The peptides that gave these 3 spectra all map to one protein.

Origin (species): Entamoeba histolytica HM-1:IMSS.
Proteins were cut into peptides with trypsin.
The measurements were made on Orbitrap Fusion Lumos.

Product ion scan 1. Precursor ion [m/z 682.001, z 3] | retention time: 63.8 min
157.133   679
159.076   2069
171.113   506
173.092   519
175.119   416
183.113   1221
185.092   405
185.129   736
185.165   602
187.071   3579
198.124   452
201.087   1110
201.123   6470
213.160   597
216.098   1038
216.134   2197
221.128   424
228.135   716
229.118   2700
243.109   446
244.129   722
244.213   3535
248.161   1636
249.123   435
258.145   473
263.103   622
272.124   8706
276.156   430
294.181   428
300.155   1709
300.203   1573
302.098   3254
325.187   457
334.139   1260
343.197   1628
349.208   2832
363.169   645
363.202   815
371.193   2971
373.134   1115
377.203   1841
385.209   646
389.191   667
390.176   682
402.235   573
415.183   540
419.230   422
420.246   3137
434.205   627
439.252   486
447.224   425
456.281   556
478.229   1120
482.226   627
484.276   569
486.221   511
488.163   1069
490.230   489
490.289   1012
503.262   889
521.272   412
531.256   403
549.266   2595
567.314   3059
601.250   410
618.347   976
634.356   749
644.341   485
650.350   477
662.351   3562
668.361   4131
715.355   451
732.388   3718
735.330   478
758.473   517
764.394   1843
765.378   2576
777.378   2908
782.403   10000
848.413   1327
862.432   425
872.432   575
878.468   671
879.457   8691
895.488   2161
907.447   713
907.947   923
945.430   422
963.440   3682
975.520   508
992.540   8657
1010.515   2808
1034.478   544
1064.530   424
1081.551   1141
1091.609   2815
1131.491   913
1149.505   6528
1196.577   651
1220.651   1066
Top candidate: SKFDAIDADADINTFATTK (prob. 99%)
Explained peaks:
248.161	y2
349.208	y3
420.246	y4
567.314	y5
668.361	y6
782.403	y7
895.488	y8
1010.515	y9
1081.551	y10
1196.577	y11
216.134	b2
363.202	b3
478.229	b4
549.266	b5
662.351	b6
777.378	b7
389.191	b7++
848.413	b8
963.440	b9
482.226	b9++
1034.478	b10
1149.505	b11
402.235	y4-H2O
650.350	y6-H2O
764.394	y7-H2O
765.378	y7-NH3
878.468	y8-NH3
1064.530	y10-NH3
198.124	b2-H2O
531.256	b5-H2O
644.341	b6-H2O
945.430	b9-H2O
1131.491	b11-H2O
521.272	a5
634.356	a6
157.133	AI-CO internal
159.076	DA-CO internal
173.092	AT internal
185.129	AI internal
187.071	DA internal
201.123	ID-CO internal
216.098	NT internal
221.128	TF-CO internal
228.135	IN internal
229.118	ID internal
249.123	TF internal
263.103	FD internal
300.155	DAI internal
302.098	DAD internal
334.139	FDA internal
363.169	NTF internal
373.134	DADA internal
415.183	DAID internal
434.205	NTFA internal
447.224	FDAI internal
Further peaks fit a co-eluting peptide: AAEVLFNQLTEK, 2+, precursor 681.87. Ions: b3 272.124, y2 276.156, b4 371.193, y3 377.203, b5 484.276, y4 490.289, y5 618.347, y6 732.388, y7 879.457, y8 992.540, y9 1091.609, y10 1220.651

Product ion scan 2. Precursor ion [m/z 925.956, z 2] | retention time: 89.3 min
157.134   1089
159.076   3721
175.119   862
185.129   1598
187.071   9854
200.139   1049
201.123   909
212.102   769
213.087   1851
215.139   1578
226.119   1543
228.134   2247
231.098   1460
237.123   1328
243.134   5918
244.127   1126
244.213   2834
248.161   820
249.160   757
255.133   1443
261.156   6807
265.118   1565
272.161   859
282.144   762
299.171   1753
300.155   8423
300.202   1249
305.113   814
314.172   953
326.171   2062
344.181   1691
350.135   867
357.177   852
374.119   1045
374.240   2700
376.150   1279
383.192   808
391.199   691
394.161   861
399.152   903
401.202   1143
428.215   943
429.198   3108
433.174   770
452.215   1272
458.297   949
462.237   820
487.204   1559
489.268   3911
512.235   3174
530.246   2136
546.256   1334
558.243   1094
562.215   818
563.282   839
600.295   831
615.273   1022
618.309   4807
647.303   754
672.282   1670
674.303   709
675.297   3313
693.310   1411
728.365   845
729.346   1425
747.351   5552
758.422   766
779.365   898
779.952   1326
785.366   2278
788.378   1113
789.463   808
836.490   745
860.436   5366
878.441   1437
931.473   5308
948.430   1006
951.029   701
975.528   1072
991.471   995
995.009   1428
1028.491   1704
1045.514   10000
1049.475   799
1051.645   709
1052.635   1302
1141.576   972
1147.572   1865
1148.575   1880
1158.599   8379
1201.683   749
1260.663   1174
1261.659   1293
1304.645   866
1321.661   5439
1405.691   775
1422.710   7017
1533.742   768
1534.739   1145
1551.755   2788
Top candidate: DALETYLNALEEDINK (prob. 99%)
Explained peaks:
261.156	y2
374.240	y3
489.268	y4
618.309	y5
747.351	y6
860.436	y7
931.473	y8
1045.514	y9
1158.599	y10
1321.661	y11
1422.710	y12
1551.755	y13
187.071	b2
300.155	b3
429.198	b4
530.246	b5
693.310	b6
991.471	b9
244.127	y2-NH3
600.295	y5-H2O
729.346	y6-H2O
1028.491	y9-NH3
1141.576	y10-NH3
1304.645	y11-NH3
1405.691	y12-NH3
1533.742	y13-H2O
1534.739	y13-NH3
282.144	b3-H2O
512.235	b5-H2O
675.297	b6-H2O
788.378	b7-H2O
159.076	a2
272.161	a3
401.202	a4
157.134	AL-CO internal
185.129	AL internal
213.087	ET-H2O internal
215.139	LE-CO internal
231.098	ET internal
237.123	TY-CO internal
243.134	LE internal
265.118	TY internal
299.171	LNA internal
314.172	ALE internal
326.171	LET-H2O internal
344.181	LET internal
374.119	EED internal
376.150	ETY-H2O internal
391.199	YLN internal
394.161	ETY internal
428.215	NALE internal
462.237	YLNA internal
487.204	LEED internal
Further peaks fit a co-eluting peptide: NLEFGILPPQEYILGDGEYLQLPR, 3+, precursor 925.49. Ions: y1 175.119, b2 228.134, b3 357.177, y6 789.463, y8 975.528, y10 1147.572, y11 1260.663

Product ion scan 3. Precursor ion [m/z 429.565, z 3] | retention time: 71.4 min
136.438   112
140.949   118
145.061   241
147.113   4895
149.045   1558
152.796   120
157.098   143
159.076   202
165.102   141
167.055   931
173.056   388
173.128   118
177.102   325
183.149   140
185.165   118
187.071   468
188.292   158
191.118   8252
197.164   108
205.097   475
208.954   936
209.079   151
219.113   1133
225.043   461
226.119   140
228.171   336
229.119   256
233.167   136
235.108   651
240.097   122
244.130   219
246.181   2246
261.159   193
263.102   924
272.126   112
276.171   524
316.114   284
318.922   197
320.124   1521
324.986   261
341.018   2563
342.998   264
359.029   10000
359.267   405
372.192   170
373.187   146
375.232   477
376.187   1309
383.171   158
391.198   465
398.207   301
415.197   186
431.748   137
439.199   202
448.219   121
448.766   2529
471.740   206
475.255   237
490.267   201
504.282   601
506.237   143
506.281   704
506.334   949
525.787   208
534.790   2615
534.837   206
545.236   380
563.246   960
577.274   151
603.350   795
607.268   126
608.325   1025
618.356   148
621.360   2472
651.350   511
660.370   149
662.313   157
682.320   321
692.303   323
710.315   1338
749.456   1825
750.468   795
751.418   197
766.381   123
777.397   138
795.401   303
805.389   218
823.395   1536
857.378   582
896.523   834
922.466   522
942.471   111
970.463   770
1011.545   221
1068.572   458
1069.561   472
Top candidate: AFGDFKDFLVK (prob. 99%)
Explained peaks:
147.113	y1
246.181	y2
359.267	y3
506.334	y4
621.360	y5
749.456	y6
375.232	y6++
896.523	y7
448.766	y7++
1011.545	y8
506.281	y8++
1068.572	y9
534.790	y9++
608.325	y10++
219.113	b2
228.171	y2-H2O
603.350	y5-H2O
525.787	y9-H2O++
191.118	a2
145.061	GD-CO internal
173.056	GD internal
177.102	FG-CO internal
205.097	FG internal
233.167	FL-CO internal
235.108	DF-CO internal
244.130	KD internal
261.159	FL internal
263.102	DF internal
276.171	FK internal
320.124	FGD internal
376.187	DFL internal
391.198	DFK internal
448.219	GDFK internal
475.255	DFLV internal
504.282	KDFL internal

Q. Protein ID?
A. Variant sh3 domain containing protein (EHI_148050, C4LSX5).

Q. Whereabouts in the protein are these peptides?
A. AFGDFKDFLVK (24-34), DALETYLNALEEDINK (71-86), SKFDAIDADADINTFATTK (253-271).

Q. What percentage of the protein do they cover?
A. 12% of the protein: 46 of 393 residues.